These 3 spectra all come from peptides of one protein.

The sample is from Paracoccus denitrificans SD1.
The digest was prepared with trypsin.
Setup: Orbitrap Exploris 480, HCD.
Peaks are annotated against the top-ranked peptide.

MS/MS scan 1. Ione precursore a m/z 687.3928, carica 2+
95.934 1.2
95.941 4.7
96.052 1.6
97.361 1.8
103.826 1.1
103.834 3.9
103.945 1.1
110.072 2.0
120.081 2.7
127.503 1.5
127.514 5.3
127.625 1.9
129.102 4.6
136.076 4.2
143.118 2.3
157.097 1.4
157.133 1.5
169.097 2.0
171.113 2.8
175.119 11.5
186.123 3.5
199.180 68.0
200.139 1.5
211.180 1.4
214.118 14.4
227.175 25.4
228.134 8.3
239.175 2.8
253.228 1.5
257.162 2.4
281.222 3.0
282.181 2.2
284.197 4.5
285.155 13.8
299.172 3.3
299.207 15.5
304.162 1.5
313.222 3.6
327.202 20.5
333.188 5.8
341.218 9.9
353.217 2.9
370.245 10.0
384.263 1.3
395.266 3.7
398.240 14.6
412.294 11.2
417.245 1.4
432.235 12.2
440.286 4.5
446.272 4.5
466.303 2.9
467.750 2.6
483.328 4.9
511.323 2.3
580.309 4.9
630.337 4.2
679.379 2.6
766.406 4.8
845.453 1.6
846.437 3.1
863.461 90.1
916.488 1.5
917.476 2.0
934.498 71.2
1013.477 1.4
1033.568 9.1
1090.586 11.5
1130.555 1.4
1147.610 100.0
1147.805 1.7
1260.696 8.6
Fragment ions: internal GV-CO (129.102), imm(Y) (136.076), internal LG-CO (143.118), internal GV (157.097), internal AP (169.097), internal LG (171.113), y(1) (175.119), a(2) (199.180), internal GGV (214.118), b(2) (227.175), internal LGG (228.134), b(3) (284.197), internal GGVA (285.155), y(2) (304.162), a(4) (313.222), internal LGGV (327.202), b(4) (341.218), a(5) (412.294), y(3) (417.245), y(7)^2 (432.235), b(5) (440.286), y(8)^2 (467.750), a(6) (483.328), b(6) (511.323), y(4) (580.309), y(5) (679.379), y(6) (766.406), y(7)-H2O (845.453), y(7)-NH3 (846.437), y(7) (863.461), y(8)-H2O (916.488), y(8)-NH3 (917.476), y(8) (934.498), y(9) (1033.568), y(10) (1090.586), y(11) (1147.610), y(12) (1260.696)
Top hit: ILGGVAPSVYLER (99%)

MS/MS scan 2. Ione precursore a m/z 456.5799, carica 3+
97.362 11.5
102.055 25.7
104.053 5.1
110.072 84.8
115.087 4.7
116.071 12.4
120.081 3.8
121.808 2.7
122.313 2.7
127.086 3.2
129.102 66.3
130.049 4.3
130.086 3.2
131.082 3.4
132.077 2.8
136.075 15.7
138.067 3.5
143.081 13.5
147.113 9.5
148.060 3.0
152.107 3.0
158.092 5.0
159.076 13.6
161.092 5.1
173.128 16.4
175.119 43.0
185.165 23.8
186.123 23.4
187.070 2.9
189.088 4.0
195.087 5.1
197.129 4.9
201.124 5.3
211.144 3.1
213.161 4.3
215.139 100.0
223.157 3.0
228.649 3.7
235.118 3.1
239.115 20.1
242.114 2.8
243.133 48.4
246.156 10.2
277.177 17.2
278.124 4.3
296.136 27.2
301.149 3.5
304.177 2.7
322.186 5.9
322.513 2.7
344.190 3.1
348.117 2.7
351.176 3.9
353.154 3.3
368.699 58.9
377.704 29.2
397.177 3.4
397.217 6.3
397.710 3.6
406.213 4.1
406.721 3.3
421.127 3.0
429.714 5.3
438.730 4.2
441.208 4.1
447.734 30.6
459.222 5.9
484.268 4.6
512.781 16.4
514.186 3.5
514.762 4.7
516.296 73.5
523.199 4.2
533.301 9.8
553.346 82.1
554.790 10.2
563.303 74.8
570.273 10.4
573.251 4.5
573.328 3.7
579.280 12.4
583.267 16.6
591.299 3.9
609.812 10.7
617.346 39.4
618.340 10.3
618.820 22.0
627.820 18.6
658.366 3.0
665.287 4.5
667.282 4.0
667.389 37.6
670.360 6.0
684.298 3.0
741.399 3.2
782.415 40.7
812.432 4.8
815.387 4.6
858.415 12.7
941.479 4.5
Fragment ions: imm(E) (102.055), y(1)-NH3 (158.092), y(1) (175.119), a(2) (215.139), y(4)^2 (228.649), b(2) (243.133), y(2) (246.156), y(5)^2 (277.177), internal GKD (301.149), internal TGGK (344.190), b(7)^2 (351.176), y(9)^2 (484.268), y(10)^2 (512.781), y(5) (553.346), y(11)-NH3^2 (554.790), y(11)^2 (563.303), y(12)-H2O^2 (618.820), y(12)^2 (627.820), y(6) (667.389), y(7) (782.415), b(8) (815.387)
Top hit: LETGGKDNPPIAR (99%)

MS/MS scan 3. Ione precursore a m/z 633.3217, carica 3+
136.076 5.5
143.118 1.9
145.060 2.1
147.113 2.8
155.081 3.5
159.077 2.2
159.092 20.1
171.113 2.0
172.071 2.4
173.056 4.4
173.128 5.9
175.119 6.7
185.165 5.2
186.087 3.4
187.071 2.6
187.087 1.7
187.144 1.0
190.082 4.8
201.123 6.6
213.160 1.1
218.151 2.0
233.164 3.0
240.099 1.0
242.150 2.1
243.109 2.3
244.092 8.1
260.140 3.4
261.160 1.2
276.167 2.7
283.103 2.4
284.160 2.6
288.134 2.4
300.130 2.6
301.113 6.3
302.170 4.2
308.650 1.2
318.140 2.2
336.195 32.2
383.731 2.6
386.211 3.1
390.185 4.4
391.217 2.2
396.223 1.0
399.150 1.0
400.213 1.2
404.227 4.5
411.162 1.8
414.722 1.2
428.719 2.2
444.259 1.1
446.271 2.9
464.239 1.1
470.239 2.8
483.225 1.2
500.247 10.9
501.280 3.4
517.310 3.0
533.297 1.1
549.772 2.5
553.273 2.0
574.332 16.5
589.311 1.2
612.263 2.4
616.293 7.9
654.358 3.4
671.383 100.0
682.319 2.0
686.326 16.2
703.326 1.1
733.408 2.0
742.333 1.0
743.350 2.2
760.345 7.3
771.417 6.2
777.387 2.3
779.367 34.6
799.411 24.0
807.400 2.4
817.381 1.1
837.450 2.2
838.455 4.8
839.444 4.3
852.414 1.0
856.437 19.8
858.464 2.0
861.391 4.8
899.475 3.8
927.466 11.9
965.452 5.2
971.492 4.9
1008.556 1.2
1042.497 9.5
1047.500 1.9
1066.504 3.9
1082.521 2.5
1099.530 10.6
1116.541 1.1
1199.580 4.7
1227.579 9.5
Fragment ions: internal LG-CO (143.118), internal DG-CO (145.060), internal PG (155.081), internal AD-CO (159.077), imm(W) (159.092), internal LG (171.113), internal DG (173.056), y(1) (175.119), internal GQ (186.087), internal AD (187.071), internal LQ (242.150), internal GAD (244.092), y(2) (276.167), internal DGQ (301.113), y(6)^2 (336.195), y(3)-H2O (386.211), y(7)-H2O^2 (391.217), internal QPGL (396.223), b(6)^2 (400.213), y(3) (404.227), b(7)^2 (428.719), b(8)^2 (464.239), b(4)-NH3 (483.225), b(4) (500.247), y(4) (517.310), y(5) (574.332), y(6)-NH3 (654.358), y(6) (671.383), b(13)-H2O^2 (682.319), b(5) (686.326), a(6) (771.417), b(6) (799.411), y(8)-H2O (838.455), y(8)-NH3 (839.444), b(7) (856.437), a(8) (899.475), b(8) (927.466), y(9) (971.492), b(9) (1042.497), y(11)-NH3 (1082.521), b(10) (1099.530), a(11) (1199.580), b(11) (1227.579)
Top hit: LRDDWLGADGQPGLQTR (99%)

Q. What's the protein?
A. GmrSD restriction endonucleases N-terminal domain-containing protein (Pden_1528, A1B284).

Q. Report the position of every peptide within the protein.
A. LRDDWLGADGQPGLQTR (268-284), ILGGVAPSVYLER (539-551), LETGGKDNPPIAR (552-564).

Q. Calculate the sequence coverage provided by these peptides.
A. 43/640 residues (7%).